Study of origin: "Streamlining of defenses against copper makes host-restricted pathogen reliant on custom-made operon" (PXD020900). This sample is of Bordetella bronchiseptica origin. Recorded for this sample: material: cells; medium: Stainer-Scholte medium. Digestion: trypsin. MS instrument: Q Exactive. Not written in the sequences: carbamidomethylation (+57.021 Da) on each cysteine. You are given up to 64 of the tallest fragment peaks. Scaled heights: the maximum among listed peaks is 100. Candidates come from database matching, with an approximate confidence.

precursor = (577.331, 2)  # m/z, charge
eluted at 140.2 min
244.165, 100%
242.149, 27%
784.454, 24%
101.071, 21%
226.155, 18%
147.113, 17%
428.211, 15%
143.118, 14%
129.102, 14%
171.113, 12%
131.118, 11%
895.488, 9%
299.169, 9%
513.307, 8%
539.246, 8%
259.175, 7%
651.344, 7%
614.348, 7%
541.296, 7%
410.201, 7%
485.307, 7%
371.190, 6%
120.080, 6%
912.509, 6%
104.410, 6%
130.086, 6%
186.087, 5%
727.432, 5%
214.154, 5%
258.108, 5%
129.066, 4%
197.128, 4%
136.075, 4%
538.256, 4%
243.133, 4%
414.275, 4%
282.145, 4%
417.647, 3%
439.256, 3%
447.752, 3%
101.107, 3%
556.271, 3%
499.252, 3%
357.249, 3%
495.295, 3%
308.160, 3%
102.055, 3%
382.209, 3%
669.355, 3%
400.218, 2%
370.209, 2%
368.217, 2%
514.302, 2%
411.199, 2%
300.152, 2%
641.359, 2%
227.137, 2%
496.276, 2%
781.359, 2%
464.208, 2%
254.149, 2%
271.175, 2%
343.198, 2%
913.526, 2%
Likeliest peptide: AGLQGLEAGIPK
Reliability: very strong, 99%
Alternatives: none in contention
Mods: none
Monoisotopic mass: 1152.6503 Da
Matched intensity: 79%
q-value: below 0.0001
Protein: Arginine--tRNA ligase (argS, Q7WDQ0)
Residues: 357-368
Taxon: Bordetella bronchiseptica
Neutral mass: 1152.647 Da
Stretches of unproven order: A1-G2
Assignments:
a2	101.071
imm K	101.107
imm E	102.055
b2	129.066
y1-H2O	129.102
y1-NH3	130.086
int. GL-CO	143.118
y1	147.113
int. GL	171.113
int. QG	186.087
a3	214.154
y2-H2O	226.155
y2-NH3	227.137
b3	242.149
int. LE	243.133
y2	244.165
int. EAG	258.108
int. GLE-H2O	282.145
int. GLQ	299.169
int. GLE	300.152
y3	357.249
b4	370.209
int. GLEA	371.190
b5-NH3	410.201
y4	414.275
int. QGLE	428.211
y9-H2O++	447.752
y5	485.307
y10++	513.307
y6	614.348
a7	641.359
b7-H2O	651.344
b7	669.355
y7	727.432
y8	784.454
y9-NH3	895.488
y9	912.509